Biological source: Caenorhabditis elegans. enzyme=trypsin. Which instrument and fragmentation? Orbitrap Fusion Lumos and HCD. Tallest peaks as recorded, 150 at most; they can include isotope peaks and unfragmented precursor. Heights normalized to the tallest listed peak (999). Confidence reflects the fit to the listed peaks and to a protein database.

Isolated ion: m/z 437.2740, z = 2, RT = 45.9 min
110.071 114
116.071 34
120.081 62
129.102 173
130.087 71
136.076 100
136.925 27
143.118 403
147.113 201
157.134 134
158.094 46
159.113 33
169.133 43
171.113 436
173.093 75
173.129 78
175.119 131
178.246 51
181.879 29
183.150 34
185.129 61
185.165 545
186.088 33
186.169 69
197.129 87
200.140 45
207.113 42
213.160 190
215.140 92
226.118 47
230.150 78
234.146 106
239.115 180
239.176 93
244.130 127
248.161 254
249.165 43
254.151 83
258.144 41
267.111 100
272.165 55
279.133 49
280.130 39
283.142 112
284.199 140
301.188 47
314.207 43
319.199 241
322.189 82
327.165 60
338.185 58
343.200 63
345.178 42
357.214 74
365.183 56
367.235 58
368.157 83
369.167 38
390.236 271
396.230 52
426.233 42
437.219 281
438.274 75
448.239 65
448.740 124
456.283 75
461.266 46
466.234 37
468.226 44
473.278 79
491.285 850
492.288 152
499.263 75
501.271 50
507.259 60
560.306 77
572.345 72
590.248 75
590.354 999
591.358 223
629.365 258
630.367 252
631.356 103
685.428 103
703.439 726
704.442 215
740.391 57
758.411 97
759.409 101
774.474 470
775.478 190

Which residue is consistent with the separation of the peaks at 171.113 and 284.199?
Gap of 113.086 observed, consistent with residue mass 113.084 for leucine or isoleucine (L/I).

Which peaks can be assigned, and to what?
129.10 y1-H2O, 130.09 y1-NH3, 143.12 a2, 147.11 y1, 157.13 AI-CO internal, 171.11 b2, 173.09 TA internal, 185.13 AI internal, 185.17 IV-CO internal, 186.17 IV-CO internal isotope, 213.16 IV internal, 226.12 TAA-H2O internal, 230.15 y2-H2O, 244.13 TAA internal, 248.16 y2, 249.17 y2 isotope, 284.20 b3, 301.19 y3-H2O, 314.21 IVT internal, 319.20 y3, 343.20 VTAA internal, 345.18 TAAT internal, 390.24 y4, 473.28 y5-H2O, 491.29 y5, 492.29 y5 isotope, 572.35 y6-H2O, 590.35 y6, 591.36 y6 isotope, 685.43 y7-H2O, 703.44 y7, 704.44 y7 isotope, 774.47 y8, 775.48 y8 isotope

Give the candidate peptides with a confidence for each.
VAIVTAATK
Confidence: 99%

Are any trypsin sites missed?
Count: 0.

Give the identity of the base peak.
Ion: y6. m/z: 590.354. Corresponds to the last 6 residues (VTAATK), charge 1+.